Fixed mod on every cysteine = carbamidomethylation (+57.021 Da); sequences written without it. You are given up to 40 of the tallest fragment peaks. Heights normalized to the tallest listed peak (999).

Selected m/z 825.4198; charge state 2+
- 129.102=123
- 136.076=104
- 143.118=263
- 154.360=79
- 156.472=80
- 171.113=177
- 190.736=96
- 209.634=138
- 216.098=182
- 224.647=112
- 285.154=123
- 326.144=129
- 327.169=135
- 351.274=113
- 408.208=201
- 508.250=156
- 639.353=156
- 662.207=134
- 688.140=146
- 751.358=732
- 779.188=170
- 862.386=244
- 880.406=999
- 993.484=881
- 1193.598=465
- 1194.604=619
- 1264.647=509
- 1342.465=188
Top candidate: GLNTASLIEGGASASSSK
Estimated confidence: 0.90
Calculated mass: 1648.8268 Da; Precursor error: -1.1 ppm; Matched intensity: 74%; Source protein: Flagellar hook protein FlgE (flgE, P50610); Position in protein: 459-476; Organism: Helicobacter pylori; Neutral mass: 1648.825 Da; Stretches of unproven order: G1-L2, S6-L7, G10-A14, S15-K18
Assignments:
- 129.102=123 y1-H2O
- 136.076=104 n/a
- 143.118=263 a2
- 154.360=79 n/a
- 156.472=80 n/a
- 171.113=177 b2
- 190.736=96 n/a
- 209.634=138 n/a
- 216.098=182 internal NT
- 224.647=112 n/a
- 285.154=123 b3
- 326.144=129 n/a
- 327.169=135 n/a
- 351.274=113 n/a
- 408.208=201 y4
- 508.250=156 n/a
- 639.353=156 n/a
- 662.207=134 n/a
- 688.140=146 n/a
- 751.358=732 y9
- 779.188=170 n/a
- 862.386=244 y10-H2O
- 880.406=999 y10
- 993.484=881 y11
- 1193.598=465 y13
- 1194.604=619 y13 13C
- 1264.647=509 y14
- 1342.465=188 n/a

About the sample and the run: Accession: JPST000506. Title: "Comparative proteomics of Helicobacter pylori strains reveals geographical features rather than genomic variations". Cleaved with trypsin.